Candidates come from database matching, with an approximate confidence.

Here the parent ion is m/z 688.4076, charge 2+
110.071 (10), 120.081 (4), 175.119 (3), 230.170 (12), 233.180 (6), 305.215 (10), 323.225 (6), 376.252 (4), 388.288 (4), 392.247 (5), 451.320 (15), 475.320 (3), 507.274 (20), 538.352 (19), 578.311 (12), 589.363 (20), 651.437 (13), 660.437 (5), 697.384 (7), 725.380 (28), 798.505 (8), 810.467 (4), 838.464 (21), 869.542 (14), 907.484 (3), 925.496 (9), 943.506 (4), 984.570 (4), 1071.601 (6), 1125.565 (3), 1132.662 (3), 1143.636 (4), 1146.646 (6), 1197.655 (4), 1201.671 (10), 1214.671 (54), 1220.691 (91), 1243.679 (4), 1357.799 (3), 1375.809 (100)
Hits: {"(tmtpro)-SDAFLSK(tmtpro)": "99%"}
Modifications: a TMTpro tag on the N-terminus and a TMTpro tag on K7 | Chemical formula: C50[13C]14H104N10[15N]4O18 | Calculated monoisotopic mass: 1374.8004 Da | Error: +0.2 ppm | Backbone bonds with an ion: 6 of 6 | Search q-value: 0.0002 | Protein match: Dmx-like 2 (Dmxl2, F1M3W5) | Position in protein: 1153-1159
Fragment assignments: 120.081 imm. F | 305.215 cleaved tag | 392.247 b1 | 451.320 y1 | 507.274 b2 | 538.352 y2 | 578.311 b3 | 651.437 y3 | 697.384 a4 | 725.380 b4 | 798.505 y4 | 810.467 a5 | 838.464 b5 | 869.542 y5 | 907.484 b6-18 | 925.496 b6 | 984.570 y6 | 1375.809 precursor

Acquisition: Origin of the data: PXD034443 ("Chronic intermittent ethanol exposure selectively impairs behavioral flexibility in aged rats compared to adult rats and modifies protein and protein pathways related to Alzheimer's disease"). The origin of the sample is Rattus norvegicus. Sample conditions: material: hippocampus; time: young adult (8 weeks old at start); tmt mix: ethanol gavage and water gavage rats; fraction: 7. The peptides result from digestion with trypsin. Data were collected on Q Exactive HF.